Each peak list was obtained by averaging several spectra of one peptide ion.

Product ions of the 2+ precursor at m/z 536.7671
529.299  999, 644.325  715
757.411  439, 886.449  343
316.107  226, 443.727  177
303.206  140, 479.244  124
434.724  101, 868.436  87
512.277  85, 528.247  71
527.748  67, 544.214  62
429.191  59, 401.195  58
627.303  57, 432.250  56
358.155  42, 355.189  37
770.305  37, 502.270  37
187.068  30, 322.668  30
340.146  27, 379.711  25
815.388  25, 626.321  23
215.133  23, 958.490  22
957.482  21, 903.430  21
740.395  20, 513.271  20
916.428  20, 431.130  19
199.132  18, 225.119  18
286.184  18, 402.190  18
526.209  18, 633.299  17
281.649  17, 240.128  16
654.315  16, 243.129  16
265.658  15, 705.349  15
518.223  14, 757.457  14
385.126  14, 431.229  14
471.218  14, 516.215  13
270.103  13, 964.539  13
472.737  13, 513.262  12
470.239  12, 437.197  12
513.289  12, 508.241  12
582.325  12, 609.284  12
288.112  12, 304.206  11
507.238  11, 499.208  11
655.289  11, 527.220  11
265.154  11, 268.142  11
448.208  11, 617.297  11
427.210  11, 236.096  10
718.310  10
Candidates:
#1 N(+0.98)AELDPEKR (near certain, 99%)
Calculated monoisotopic mass: 1071.5197 Da | Intensity explained: 88% | Bond coverage: 7 of 8 | Order not fixed by the main ion series: K8-R9
Identified fragments: {"187.068": "b2", "215.133": "int(EL-CO)", "225.119": "int(EL-H2O)", "243.129": "int(EL)", "265.154": "y4(2+)", "286.184": "y2-NH3", "288.112": "a3", "303.206": "y2", "304.206": "y2 13C", "316.107": "b3", "322.668": "y5(2+)", "340.146": "int(ELD-H2O)", "355.189": "int(PEK)", "358.155": "int(ELD)", "401.195": "a4", "429.191": "b4", "432.250": "y3", "434.724": "y7-H2O(2+)", "443.727": "y7(2+)", "470.239": "y8-H2O(2+)", "479.244": "y8(2+)", "512.277": "y4-NH3", "513.271": "y4-NH3 13C", "513.289": "y4-NH3 13C", "516.215": "a5", "526.209": "b5-H2O", "527.220": "b5-H2O 13C", "527.748": "parent-H2O(2+)", "528.247": "parent-NH3(2+)", "529.299": "y4", "544.214": "b5", "626.321": "y5-H2O", "627.303": "y5-NH3", "644.325": "y5", "757.411": "y6", "770.305": "b7", "868.436": "y7-H2O", "886.449": "y7", "957.482": "y8", "958.490": "y8 13C"}

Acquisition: The sample originates from Zea mays. How were the ions fragmented? By CID.